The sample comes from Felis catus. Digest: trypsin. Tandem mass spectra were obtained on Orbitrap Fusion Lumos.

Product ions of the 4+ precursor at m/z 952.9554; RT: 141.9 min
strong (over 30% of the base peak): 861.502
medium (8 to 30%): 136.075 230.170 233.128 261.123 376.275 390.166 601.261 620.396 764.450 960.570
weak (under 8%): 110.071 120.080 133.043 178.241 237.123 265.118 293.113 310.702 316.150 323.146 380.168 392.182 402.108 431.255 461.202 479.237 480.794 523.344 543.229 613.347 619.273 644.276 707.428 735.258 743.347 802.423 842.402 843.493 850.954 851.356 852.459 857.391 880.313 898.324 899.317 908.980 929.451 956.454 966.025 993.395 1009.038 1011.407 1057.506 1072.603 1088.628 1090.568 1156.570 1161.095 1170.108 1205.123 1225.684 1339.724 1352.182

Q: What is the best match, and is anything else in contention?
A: DGSC(+57.02)SVEYIPYEAGTYSLNVTYGGHQVPGSPFK(+229.16) (0.99)

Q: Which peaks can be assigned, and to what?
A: 376.275 y1, 523.344 y2, 620.396 y3, 310.702 y3 2+, 707.428 y4, 764.450 y5, 861.502 y6, 431.255 y6 2+, 960.570 y7, 1088.628 y8, 1225.684 y9, 613.347 y9 2+, 1339.724 y11, 802.423 y13 2+, 908.980 y15 2+, 1009.038 y17 2+, 1090.568 y18 2+, 1205.123 y21 2+, 735.258 b7, 898.324 b8, 1011.407 b9, 843.493 y6-H2O, 1161.095 y20-NH3 2+, 402.108 b4-H2O, 880.313 b8-H2O, 993.395 b9-H2O, 233.128 int. PY-CO, 237.123 int. TY-CO, 261.123 int. PY, 265.118 int. TY, 293.113 int. EY, 316.150 int. SVE, 323.146 int. GHQ, 380.168 int. GGHQ, 390.166 int. PYE, 392.182 int. VEY, 461.202 int. PYEA, 619.273 int. PYEAGT, 110.071 imm(H), 120.080 imm(F), 133.043 imm(C(cam)), 136.075 imm(Y), 230.170 whole tag

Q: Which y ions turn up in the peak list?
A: y1, y2, y3, y4, y5, y6, y7, y8, y9, y11, y13, y15, y17, y18 and y21.